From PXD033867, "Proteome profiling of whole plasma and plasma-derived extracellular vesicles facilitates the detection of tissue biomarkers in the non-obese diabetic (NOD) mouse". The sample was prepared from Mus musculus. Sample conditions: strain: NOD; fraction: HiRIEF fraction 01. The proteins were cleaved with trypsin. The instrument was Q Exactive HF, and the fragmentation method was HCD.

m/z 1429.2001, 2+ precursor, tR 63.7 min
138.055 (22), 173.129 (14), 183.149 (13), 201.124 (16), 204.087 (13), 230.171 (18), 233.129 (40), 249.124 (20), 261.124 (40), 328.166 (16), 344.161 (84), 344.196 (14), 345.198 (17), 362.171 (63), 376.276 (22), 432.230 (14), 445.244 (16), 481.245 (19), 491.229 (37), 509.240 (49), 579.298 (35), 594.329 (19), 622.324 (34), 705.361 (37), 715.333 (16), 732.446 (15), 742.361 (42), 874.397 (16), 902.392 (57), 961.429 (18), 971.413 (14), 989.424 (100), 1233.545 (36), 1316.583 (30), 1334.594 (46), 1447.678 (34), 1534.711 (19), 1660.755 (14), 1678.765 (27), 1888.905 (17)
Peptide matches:
#1 [TMT6plex]-DSFYC[Carbamidomethyl]SPFTISGSPLPYTFITVE, probability 99%
Modified residues: a TMT 6/10/11-plex tag on the N-terminus and carbamidomethylation on C5
Calculated monoisotopic mass: 2856.3771 Da
Matched intensity: 78%
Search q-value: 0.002
Stretches of unproven order: P7-F8, G12-S13, P14-L15, P16-E23
Assigned peaks: 173.129 IS-CO internal | 201.124 IS internal | 230.171 intact tag | 233.129 PY-CO internal | 249.124 FT internal | 261.124 PY internal | 344.161 PYT-H2O internal | 345.198 b1+ | 362.171 PYT internal | 432.230 b2+ | 509.240 PYTF internal | 579.298 b3+ | 622.324 PYTFI internal | 742.361 b4+ | 874.397 a5+ | 902.392 b5+ | 961.429 a6+ | 971.413 b6-H2O+ | 989.424 b6+ | 1233.545 b8+ | 1316.583 b9-H2O+ | 1334.594 b9+ | 1447.678 b10+ | 1534.711 b11+ | 1660.755 b13-H2O+ | 1678.765 b13+ | 1888.905 b15+